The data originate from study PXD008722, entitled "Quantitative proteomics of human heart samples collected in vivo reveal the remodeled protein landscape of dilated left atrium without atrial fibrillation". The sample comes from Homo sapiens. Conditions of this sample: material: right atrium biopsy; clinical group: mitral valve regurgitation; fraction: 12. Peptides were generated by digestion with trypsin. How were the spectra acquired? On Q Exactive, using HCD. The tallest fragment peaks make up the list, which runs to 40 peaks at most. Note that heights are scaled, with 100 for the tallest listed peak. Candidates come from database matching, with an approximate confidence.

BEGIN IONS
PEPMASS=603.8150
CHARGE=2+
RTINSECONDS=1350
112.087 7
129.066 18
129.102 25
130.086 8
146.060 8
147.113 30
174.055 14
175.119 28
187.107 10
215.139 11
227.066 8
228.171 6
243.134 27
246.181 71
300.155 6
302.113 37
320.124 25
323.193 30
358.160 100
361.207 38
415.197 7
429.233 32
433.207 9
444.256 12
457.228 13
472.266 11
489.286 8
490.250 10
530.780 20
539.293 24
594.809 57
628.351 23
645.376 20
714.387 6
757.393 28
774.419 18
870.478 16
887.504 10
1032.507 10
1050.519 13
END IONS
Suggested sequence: EW[Trp->Kynurenin]IEGVTGRR, probability 90%
PTMs: oxidation to kynurenine on W2; Monoisotopic mass: 1205.6153 Da; Error: +0.1 ppm; Matched intensity: 52%; Cleavages seen: 6 of 9; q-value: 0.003; Protein match: Calponin-1 (CNN1, P51911); Residues whose order the peaks leave open: G5-V6, T7-R9
Fragment assignments:
prec-18(2+) 594.81
b2-18 302.11
y6(2+) 323.19
y1 175.12
y7-17 757.39
int. IE 243.13
b2 320.12
y9(2+) 539.29
y6-17 628.35
y9-17(2+) 530.78
y6 645.38
y7 774.42
y8-17 870.48
y8(2+) 444.26
int. IE-28 215.14
y4-17 472.27
y8 887.50
b9 1032.51
b3 433.21
y4 489.29
imm. R-17 112.09
b3-18 415.20
int. IEG 300.16